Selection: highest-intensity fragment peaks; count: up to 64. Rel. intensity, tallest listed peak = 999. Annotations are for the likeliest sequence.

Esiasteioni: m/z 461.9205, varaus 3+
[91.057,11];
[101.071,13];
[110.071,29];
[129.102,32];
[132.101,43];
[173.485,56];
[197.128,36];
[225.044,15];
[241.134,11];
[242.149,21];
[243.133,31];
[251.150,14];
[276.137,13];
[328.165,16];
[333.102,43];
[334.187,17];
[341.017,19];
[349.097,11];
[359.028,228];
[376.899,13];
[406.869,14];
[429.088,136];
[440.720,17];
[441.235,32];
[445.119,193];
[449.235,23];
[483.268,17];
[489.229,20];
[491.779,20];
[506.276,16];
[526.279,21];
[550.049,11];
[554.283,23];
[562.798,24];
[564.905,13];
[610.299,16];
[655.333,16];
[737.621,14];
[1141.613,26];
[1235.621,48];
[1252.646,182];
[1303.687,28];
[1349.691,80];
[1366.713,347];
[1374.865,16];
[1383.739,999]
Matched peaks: 132.101 y1, 276.137 b2, 526.279 b4, 328.165 b5 2+, 449.235 b7 2+, 562.798 b9 2+, 1252.646 b10, 242.149 y2-H2O, 243.133 y2-NH3, 440.720 b7-NH3 2+, 554.283 b9-NH3 2+, 1235.621 b10-NH3, 1383.739 parent, 101.071 Q immonium, 110.071 H immonium
Candidates:
* KM(+15.99)IHEKNINQL - high, 99%
Formula: C59H102N18O18S; Explained intensity: 50%; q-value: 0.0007; Taxon: Homo sapiens; Order not shown by the fragments: K1-M2, I3-H4, K6-N7, I8-N9

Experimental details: The sample analysed here came from Homo sapiens. Experimental condition: run type: fraction series; strain: SK-N-MC expressing HLA-A*02:01; material: cells; health: Ewing sarcoma; treatment: untreated; extract: HLA class I peptides (bb7.2 immunoprecipitation); fraction: 5. Prep note: protease digestion skipped. Run on Orbitrap Fusion.